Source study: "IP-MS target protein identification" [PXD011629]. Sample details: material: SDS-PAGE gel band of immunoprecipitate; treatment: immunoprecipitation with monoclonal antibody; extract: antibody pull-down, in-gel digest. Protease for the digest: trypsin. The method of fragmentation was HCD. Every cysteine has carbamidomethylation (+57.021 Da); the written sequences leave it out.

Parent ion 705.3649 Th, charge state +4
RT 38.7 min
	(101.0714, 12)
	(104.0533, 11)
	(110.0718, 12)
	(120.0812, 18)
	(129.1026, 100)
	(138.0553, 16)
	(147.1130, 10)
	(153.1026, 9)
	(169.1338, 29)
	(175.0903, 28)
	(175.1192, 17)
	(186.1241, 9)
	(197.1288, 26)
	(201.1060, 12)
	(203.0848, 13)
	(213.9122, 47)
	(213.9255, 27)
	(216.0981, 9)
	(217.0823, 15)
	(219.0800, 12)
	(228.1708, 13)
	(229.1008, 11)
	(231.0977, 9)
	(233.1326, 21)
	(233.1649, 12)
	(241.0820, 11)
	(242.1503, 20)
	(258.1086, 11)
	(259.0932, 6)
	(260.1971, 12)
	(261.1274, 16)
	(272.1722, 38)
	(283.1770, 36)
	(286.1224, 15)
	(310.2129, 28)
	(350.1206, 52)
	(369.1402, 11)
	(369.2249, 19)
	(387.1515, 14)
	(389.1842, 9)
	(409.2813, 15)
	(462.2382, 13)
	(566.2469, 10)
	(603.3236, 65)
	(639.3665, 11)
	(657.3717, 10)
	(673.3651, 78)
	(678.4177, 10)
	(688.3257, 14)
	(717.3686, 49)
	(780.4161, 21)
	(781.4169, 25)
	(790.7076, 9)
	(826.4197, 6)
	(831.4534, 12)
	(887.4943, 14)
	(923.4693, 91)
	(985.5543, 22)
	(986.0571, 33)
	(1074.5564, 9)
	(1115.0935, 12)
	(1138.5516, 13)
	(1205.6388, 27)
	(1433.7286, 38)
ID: MAM(ox)LQEEPVIVKPMPGKPNTQNPPR
How sure: 65%
Next best: M(ox)AMLQEEPVIVKPMPGKPNTQNPPR (prob. 35%)
These differ only in where the modification sits.
Protein: Transport and Golgi organization protein 1 homolog (MIA3, Q5JRA6); Residues: 1633-1657; Taxon: Homo sapiens; Precursor neutral mass: 2817.430 Da
Annotation for the first candidate:
	(101.0714, 12) <Imm-Q>
	(104.0533, 11) <Imm-M>
	(110.0718, 12) <n/a>
	(120.0812, 18) <n/a>
	(129.1026, 100) <n/a>
	(138.0553, 16) <n/a>
	(147.1130, 10) <n/a>
	(153.1026, 9) <n/a>
	(169.1338, 29) <n/a>
	(175.0903, 28) <a2>
	(175.1192, 17) <y1>
	(186.1241, 9) <n/a>
	(197.1288, 26) <n/a>
	(201.1060, 12) <n/a>
	(203.0848, 13) <b2>
	(213.9122, 47) <n/a>
	(213.9255, 27) <n/a>
	(216.0981, 9) <n/a>
	(217.0823, 15) <n/a>
	(219.0800, 12) <n/a>
	(228.1708, 13) <n/a>
	(229.1008, 11) <n/a>
	(231.0977, 9) <n/a>
	(233.1326, 21) <n/a>
	(233.1649, 12) <n/a>
	(241.0820, 11) <n/a>
	(242.1503, 20) <n/a>
	(258.1086, 11) <n/a>
	(259.0932, 6) <n/a>
	(260.1971, 12) <n/a>
	(261.1274, 16) <n/a>
	(272.1722, 38) <y2>
	(283.1770, 36) <internal PGK>
	(286.1224, 15) <b3-CH4SO>
	(310.2129, 28) <internal PVI>
	(350.1206, 52) <b3>
	(369.1402, 11) <internal QEE-H2O>
	(369.2249, 19) <y3>
	(387.1515, 14) <internal QEE>
	(389.1842, 9) <internal M(ox)LQ>
	(409.2813, 15) <internal PVIV>
	(462.2382, 13) <y8^2>
	(566.2469, 10) <n/a>
	(603.3236, 65) <y11^2>
	(639.3665, 11) <n/a>
	(657.3717, 10) <y18^3>
	(673.3651, 78) <n/a>
	(678.4177, 10) <n/a>
	(688.3257, 14) <n/a>
	(717.3686, 49) <y13^2>
	(780.4161, 21) <n/a>
	(781.4169, 25) <y14^2>
	(790.7076, 9) <n/a>
	(826.4197, 6) <y7>
	(831.4534, 12) <n/a>
	(887.4943, 14) <y16^2>
	(923.4693, 91) <y8>
	(985.5543, 22) <y18^2>
	(986.0571, 33) <y18^2 M+1>
	(1074.5564, 9) <n/a>
	(1115.0935, 12) <n/a>
	(1138.5516, 13) <n/a>
	(1205.6388, 27) <y11>
	(1433.7286, 38) <y13>